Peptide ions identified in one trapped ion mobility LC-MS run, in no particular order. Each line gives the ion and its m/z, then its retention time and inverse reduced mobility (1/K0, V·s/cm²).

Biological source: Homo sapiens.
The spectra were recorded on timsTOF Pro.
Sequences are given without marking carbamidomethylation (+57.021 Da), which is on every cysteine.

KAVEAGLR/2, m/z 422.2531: 0.8 min, 1/K0 0.793
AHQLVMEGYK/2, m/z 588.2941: 28.2 min, 1/K0 0.898
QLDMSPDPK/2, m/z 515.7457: 30.9 min, 1/K0 0.879
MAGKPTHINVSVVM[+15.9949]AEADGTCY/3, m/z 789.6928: 51.9 min, 1/K0 0.925
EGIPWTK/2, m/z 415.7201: 40.4 min, 1/K0 0.766
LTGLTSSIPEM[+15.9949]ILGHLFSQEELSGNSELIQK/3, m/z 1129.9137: 104.4 min, 1/K0 1.132
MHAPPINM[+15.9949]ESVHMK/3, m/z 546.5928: 32.7 min, 1/K0 0.875
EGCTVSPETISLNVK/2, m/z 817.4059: 56.3 min, 1/K0 1.072
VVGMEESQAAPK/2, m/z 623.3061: 29.0 min, 1/K0 0.949
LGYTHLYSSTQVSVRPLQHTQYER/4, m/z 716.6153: 47.6 min, 1/K0 0.968
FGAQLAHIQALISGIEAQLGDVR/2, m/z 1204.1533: 105.9 min, 1/K0 1.184
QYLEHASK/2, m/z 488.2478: 4.4 min, 1/K0 0.832
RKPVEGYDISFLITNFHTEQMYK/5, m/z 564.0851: 74.7 min, 1/K0 0.868
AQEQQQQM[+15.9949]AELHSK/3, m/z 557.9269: 13.4 min, 1/K0 0.822
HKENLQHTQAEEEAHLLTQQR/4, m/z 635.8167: 31.3 min, 1/K0 0.916
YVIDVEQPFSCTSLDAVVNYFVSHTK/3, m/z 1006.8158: 106.8 min, 1/K0 1.037
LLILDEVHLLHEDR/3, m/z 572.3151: 73.6 min, 1/K0 0.877
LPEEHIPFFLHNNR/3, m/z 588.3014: 57.2 min, 1/K0 0.877
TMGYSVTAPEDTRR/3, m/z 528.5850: 33.4 min, 1/K0 0.838
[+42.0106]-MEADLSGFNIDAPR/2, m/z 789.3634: 85.3 min, 1/K0 1.090
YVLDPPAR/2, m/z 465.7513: 37.4 min, 1/K0 0.817
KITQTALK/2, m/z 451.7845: 9.8 min, 1/K0 0.819
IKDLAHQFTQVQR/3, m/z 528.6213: 36.2 min, 1/K0 0.813
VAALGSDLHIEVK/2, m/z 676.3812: 52.3 min, 1/K0 1.025
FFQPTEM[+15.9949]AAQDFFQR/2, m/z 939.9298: 73.5 min, 1/K0 1.144
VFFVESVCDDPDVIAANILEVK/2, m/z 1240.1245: 103.5 min, 1/K0 1.317
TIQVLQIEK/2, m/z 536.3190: 50.5 min, 1/K0 0.883
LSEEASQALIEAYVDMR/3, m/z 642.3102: 84.1 min, 1/K0 0.933
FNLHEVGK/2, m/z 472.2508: 29.3 min, 1/K0 0.840
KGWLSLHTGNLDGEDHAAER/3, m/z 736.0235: 41.8 min, 1/K0 0.990
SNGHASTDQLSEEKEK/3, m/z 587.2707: 12.9 min, 1/K0 0.850
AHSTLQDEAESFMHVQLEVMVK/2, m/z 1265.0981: 84.4 min, 1/K0 1.335
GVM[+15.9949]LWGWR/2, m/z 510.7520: 65.6 min, 1/K0 0.836
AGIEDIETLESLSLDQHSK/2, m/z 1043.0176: 75.1 min, 1/K0 1.250
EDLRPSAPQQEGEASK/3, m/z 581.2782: 25.8 min, 1/K0 0.819
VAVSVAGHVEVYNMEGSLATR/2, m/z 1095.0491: 60.9 min, 1/K0 1.280
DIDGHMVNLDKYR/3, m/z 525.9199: 44.1 min, 1/K0 0.833
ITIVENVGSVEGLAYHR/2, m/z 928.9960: 64.5 min, 1/K0 1.187
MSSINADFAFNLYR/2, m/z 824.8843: 79.5 min, 1/K0 1.066
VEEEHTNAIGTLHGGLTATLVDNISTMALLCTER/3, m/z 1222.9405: 94.8 min, 1/K0 1.197
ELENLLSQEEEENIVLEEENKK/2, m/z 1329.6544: 70.8 min, 1/K0 1.356
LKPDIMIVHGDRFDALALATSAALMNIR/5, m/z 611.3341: 96.0 min, 1/K0 0.827
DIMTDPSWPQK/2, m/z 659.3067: 55.4 min, 1/K0 0.937
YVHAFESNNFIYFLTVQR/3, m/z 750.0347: 85.6 min, 1/K0 0.925
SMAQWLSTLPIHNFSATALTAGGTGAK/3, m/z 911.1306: 94.8 min, 1/K0 1.027
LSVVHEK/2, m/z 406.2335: 10.3 min, 1/K0 0.781
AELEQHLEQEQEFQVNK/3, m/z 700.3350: 46.1 min, 1/K0 0.940
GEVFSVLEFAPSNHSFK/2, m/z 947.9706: 75.1 min, 1/K0 1.172
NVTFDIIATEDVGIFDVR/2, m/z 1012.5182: 101.1 min, 1/K0 1.204
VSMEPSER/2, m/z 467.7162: 21.2 min, 1/K0 0.799
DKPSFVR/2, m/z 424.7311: 19.3 min, 1/K0 0.781
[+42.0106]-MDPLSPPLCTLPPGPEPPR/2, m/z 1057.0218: 92.4 min, 1/K0 1.184
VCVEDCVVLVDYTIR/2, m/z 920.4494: 77.5 min, 1/K0 1.140
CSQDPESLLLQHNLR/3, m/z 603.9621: 56.3 min, 1/K0 0.908
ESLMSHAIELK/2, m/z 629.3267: 47.9 min, 1/K0 0.969
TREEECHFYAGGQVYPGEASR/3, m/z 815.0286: 37.8 min, 1/K0 0.960
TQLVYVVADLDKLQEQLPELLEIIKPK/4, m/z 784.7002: 109.6 min, 1/K0 1.037
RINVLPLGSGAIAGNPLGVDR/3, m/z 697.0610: 73.5 min, 1/K0 0.883
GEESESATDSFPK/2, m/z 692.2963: 31.6 min, 1/K0 0.955
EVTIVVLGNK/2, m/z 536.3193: 53.2 min, 1/K0 0.858
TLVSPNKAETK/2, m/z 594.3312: 17.2 min, 1/K0 0.918
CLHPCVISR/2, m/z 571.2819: 26.0 min, 1/K0 0.915
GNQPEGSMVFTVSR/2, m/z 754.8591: 49.3 min, 1/K0 0.992
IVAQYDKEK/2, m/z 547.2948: 15.6 min, 1/K0 0.900
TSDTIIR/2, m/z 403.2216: 22.0 min, 1/K0 0.764
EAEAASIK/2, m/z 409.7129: 12.1 min, 1/K0 0.764